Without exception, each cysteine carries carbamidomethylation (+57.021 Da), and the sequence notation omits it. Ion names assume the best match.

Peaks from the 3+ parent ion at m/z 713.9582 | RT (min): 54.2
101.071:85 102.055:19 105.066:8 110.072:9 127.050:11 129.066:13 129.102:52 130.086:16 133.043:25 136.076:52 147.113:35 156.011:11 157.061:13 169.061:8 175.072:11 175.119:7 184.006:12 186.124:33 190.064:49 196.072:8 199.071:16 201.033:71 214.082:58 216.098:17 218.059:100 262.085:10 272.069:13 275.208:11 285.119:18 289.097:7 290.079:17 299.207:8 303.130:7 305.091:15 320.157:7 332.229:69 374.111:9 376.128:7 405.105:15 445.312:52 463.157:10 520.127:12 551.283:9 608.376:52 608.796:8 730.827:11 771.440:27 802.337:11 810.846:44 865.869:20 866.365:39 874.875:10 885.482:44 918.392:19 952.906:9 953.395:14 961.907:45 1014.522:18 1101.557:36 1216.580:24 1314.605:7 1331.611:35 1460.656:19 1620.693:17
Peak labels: 147.113 y1 +K, 275.208 y2 +K, 332.229 y3 +G, 445.312 y4 +L, 608.376 y5 +Y, 771.440 y6 +Y, 885.482 y7 +N, 1014.522 y8 +E, 1101.557 y9 +S, 551.283 y9^2, 1216.580 y10 +D, 608.796 y10^2, 1331.611 y11 +D, 1460.656 y12 +E, 730.827 y12^2, 1620.693 y13 +C, 810.846 y13^2, 874.875 y14^2 +Q, 918.392 y15^2 +S, 961.907 y16^2 +S, 218.059 b2 +GC, 305.091 b3 +S, 129.102 y1-H2O, 130.086 y1-NH3, 802.337 y13-NH3^2, 865.869 y14-H2O^2, 866.365 y14-NH3^2, 952.906 y16-H2O^2, 953.395 y16-NH3^2, 374.111 b4-H2O, 190.064 a2, 157.061 SS-H2O internal, 175.072 SS internal, 186.124 GK internal, 216.098 SQ internal, 262.085 CE-CO internal, 272.069 CE-H2O internal, 285.119 SSQ-H2O internal, 289.097 QC internal, 290.079 CE internal, 299.207 LGK internal, 303.130 SSQ internal, 376.128 SQC internal, 405.105 CED internal, 463.157 CSSQ internal, 101.071 imm Q, 102.055 imm E, 133.043 imm C(cam), 136.076 imm Y
Possible peptides:
1. GCSSQCEDDSENYYLGKK, almost certain, 99%
Mods: only the fixed ones | Molecular formula: C86H130N24O36S2 | Calculated monoisotopic mass: 2138.8521 Da | Intensity explained: 83% | Bond coverage: 16 of 17 | Organism: Mus musculus | Measured neutral mass: 2138.853 Da | Order taken from the database: G1-C2

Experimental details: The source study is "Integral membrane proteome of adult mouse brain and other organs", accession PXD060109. Sampled organism(s): Mus musculus. The sample: genotype: wild type; material: bladder; extract: integral membrane fraction (carbonate-extracted); time: adult. Protein cleavage by trypsin.